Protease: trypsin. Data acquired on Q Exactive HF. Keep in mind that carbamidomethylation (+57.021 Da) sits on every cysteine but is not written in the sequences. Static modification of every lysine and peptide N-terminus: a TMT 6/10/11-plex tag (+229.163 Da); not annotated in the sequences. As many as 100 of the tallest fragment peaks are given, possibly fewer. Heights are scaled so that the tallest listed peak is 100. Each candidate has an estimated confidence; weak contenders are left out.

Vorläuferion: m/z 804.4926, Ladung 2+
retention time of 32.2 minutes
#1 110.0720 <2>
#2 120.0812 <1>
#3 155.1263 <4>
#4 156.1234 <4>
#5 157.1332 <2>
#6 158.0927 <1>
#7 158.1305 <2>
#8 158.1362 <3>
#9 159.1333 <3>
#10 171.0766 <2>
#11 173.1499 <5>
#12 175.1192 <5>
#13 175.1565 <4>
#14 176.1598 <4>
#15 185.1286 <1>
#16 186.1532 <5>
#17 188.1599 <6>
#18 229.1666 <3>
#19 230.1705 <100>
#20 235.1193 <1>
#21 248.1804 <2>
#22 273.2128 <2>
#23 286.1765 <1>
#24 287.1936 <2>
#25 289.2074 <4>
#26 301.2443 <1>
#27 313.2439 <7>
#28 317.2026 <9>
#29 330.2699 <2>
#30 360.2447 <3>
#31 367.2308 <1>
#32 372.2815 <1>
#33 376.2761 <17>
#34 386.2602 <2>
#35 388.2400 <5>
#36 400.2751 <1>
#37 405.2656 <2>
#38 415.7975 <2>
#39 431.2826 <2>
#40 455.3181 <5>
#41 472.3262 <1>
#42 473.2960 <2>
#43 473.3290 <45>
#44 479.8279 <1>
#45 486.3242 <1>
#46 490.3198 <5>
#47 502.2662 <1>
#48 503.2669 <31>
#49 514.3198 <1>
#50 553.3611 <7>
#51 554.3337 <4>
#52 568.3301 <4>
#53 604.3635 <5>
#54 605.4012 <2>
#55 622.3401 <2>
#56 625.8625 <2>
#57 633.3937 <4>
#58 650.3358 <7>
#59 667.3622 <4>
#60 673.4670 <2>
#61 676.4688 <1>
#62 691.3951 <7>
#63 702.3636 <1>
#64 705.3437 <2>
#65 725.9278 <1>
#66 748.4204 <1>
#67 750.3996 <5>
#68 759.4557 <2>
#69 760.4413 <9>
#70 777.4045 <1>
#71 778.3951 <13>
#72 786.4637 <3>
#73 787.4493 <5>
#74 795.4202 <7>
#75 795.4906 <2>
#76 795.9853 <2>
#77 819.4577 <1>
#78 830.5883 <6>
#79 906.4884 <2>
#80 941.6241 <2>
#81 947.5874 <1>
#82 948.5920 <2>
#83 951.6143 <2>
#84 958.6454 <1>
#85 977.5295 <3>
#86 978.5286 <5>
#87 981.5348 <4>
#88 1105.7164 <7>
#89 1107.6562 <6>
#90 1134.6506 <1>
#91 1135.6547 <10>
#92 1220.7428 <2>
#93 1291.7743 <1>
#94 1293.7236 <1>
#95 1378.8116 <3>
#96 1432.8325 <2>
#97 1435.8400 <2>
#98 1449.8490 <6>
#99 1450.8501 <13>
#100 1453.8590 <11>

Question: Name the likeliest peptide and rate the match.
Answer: {"SAN[+0.9840]FQKPK": "99%"}

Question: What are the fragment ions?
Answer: 120.08 (imm. F); 230.17 (tag ion); 289.21 (a1); 317.20 (b1); 360.24 (a2); 376.28 (y1); 388.24 (b2); 455.32 (y2-H2O); 473.33 (y2); 479.83 (y4^2); 503.27 (b3); 553.36 (y5^2); 568.33 (b6^2); 622.34 (a4); 633.39 (int FQK); 650.34 (b4); 748.42 (int N[+0.9840]FQK); 750.40 (a5); 778.40 (b5); 795.49 (precursor-H2O^2); 795.99 (precursor-NH3^2); 830.59 (y3); 941.62 (y4-NH3); 958.65 (y4); 1105.72 (y5); 1107.66 (a6); 1135.65 (b6); 1220.74 (y6); 1291.77 (y7)

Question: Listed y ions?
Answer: y1, y2, y3, y4, y5, y6 and y7.

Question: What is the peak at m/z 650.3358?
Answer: The m/z 650.3358 peak is b4, meaning the first 4 residues (SANF), charge 1+.

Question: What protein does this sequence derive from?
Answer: Myosin-2 (Myh2, G3UW82), residues 563 to 570.

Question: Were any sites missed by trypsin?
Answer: Zero.